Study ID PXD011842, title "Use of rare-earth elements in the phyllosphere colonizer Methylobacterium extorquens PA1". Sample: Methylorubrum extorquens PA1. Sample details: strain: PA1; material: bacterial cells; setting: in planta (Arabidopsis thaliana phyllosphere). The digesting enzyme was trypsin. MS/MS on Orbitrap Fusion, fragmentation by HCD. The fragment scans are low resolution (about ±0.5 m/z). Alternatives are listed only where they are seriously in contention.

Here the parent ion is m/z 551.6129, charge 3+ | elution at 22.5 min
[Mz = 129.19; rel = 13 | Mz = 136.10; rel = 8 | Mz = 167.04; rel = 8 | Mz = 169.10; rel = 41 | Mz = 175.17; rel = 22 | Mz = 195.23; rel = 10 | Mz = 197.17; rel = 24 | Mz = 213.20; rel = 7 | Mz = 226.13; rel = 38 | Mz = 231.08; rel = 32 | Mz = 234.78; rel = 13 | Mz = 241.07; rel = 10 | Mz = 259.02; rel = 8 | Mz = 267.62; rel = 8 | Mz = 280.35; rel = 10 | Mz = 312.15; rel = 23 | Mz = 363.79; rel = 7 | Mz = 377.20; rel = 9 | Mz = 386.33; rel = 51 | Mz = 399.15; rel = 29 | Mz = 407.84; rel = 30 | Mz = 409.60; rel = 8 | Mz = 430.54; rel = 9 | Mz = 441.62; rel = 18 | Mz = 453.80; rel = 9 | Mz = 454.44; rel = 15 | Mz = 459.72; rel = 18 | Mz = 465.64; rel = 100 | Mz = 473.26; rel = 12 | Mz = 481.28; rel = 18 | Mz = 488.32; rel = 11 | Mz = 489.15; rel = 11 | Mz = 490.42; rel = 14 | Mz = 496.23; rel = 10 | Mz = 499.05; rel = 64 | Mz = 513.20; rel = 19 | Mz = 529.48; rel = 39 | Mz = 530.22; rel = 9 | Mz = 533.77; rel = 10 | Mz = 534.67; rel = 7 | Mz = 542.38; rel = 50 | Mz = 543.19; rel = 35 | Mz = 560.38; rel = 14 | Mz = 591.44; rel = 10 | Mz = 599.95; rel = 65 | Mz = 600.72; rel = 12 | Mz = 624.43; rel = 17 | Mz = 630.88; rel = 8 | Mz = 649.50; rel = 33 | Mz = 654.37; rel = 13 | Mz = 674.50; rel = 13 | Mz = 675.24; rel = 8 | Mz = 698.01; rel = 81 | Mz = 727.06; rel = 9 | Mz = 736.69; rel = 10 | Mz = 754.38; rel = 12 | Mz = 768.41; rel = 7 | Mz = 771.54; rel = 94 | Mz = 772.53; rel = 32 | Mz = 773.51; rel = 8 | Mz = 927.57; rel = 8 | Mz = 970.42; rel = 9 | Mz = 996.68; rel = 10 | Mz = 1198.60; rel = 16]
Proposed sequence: EEPVDSPQPNASVKR 0.99
Precursor error: +0.2 ppm | Matched intensity: 54% | Protein: Uncharacterized protein (Mchl_3123, B7KS76) | Observed mass: 1651.817 Da | Termini: one end was not made by the enzyme | Order not shown by the fragments: S12-K14
Peak identities:
175.17  y1
231.08  a2
241.07  b2-H2O
259.02  b2
386.33  y7^2+
465.64  y13^3+
481.28  b9-H2O^2+
489.15  y4
499.05  y9^2+
542.38  y10^2+
560.38  y5
599.95  y11^2+
649.50  y12^2+
674.50  y6
698.01  y13^2+
754.38  b7
771.54  y7
772.53  y7 isotope
996.68  y9
1198.60  y11